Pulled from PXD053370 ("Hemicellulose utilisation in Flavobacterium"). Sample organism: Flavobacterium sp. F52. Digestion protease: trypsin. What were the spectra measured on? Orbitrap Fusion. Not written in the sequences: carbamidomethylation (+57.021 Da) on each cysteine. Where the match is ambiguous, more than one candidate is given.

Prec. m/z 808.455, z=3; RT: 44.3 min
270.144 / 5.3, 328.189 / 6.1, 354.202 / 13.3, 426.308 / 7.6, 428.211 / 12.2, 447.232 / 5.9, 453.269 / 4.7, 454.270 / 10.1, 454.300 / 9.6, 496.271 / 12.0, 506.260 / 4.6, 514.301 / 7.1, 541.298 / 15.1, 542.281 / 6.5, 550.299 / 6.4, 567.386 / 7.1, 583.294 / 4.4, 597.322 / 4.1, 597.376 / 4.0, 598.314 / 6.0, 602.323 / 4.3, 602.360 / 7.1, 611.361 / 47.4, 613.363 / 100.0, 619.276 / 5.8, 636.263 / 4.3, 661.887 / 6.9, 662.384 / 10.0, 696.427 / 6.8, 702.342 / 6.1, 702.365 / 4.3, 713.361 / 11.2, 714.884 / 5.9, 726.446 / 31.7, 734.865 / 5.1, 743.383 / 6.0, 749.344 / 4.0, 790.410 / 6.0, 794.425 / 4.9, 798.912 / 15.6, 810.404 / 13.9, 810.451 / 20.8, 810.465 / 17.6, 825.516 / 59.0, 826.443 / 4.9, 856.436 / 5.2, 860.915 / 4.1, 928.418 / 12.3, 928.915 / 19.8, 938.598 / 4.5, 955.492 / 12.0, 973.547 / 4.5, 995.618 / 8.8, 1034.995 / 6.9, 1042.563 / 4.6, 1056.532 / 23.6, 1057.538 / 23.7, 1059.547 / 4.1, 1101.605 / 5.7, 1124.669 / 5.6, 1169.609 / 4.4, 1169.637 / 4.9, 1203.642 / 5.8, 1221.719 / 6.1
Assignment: VLAGILENYQTPEGIVIPEVLR
Assignment confidence: 50%
Could also be: VLAGIIENYQTPEGIVIPEVLR (confidence 50%)
Mass alone cannot separate the I and L versions.
Annotated peaks under the best match: 613.36 y5, 825.52 y7, 611.36 y11^2+, 726.45 y6, 810.47 b8, 496.27 internal PEGIV, 662.38 y12^2+ 13C, 454.30 b5, 995.62 y9, 426.31 a5, 602.36 y11-18^2+, 567.39 b6, 661.89 y12^2+, 696.43 b7, 1221.72 y11, 1101.61 b10, 1124.67 y10, 973.55 b9, 938.60 y8
Further peaks fit a co-eluting peptide: STVGTITEIYDFLR [z=2] - 550.30 y4, 713.36 y5, 826.44 y6, 1056.53 y8, 1169.61 y9